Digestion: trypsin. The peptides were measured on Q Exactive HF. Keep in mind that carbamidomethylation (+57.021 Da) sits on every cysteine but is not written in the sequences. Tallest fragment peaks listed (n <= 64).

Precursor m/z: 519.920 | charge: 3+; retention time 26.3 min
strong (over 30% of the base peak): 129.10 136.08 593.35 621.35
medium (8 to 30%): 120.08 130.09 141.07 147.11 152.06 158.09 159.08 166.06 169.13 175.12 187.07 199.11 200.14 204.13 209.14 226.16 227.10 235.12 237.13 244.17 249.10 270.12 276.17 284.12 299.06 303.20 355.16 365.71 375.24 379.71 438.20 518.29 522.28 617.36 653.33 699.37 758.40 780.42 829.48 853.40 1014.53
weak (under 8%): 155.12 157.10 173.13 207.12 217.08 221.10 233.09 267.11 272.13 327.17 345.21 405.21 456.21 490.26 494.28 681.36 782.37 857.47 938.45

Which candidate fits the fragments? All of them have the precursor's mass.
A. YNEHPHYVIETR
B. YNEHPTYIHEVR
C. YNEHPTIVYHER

Candidate A. Match counts for b and y ions: 7 for A, 2 for B and 2 for C.

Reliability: 99%
Ion assignments: [(136.08, "Y immonium"), (158.09, "y1-NH3"), (175.12, "y1"), (276.17, "y2"), (405.21, "y3"), (518.29, "y4"), (617.36, "y5"), (780.42, "y6"), (1014.53, "y8")]